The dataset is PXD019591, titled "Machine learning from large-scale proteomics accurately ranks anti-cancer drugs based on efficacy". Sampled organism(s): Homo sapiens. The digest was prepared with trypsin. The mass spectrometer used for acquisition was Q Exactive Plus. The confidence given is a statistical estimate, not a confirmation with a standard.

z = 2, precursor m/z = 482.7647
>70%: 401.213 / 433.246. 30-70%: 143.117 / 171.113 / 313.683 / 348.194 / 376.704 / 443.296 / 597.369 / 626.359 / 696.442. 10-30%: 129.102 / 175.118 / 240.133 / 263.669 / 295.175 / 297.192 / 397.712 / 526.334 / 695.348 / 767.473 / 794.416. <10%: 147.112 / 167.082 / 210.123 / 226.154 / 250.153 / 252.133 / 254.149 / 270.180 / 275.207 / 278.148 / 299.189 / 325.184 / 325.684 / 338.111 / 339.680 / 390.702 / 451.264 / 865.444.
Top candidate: VAVAT(ph)PAKK (0.99)
Monoisotopic mass: 963.5154 Da | Mass error: -0.6 ppm | Intensity explained: 44% | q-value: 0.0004 | From protein: Nucleolin (NCL, P19338) | Residues: 72-80 | Species: Homo sapiens | Neutral mass: 963.515 Da
Interpreted peaks:
y1-H2O 129.102
a2 143.117
y1 147.112
b2 171.113
y5-H3PO4^2+ 263.669
b3 270.180
y2 275.207
int PAK 297.192
y6-H3PO4^2+ 299.189
y7^2+ 397.712
y4 443.296
y5-H3PO4 526.334
y6-H3PO4 597.369
y6 695.348
y7-H3PO4 696.442
y8-H3PO4 767.473
y7 794.416
y8 865.444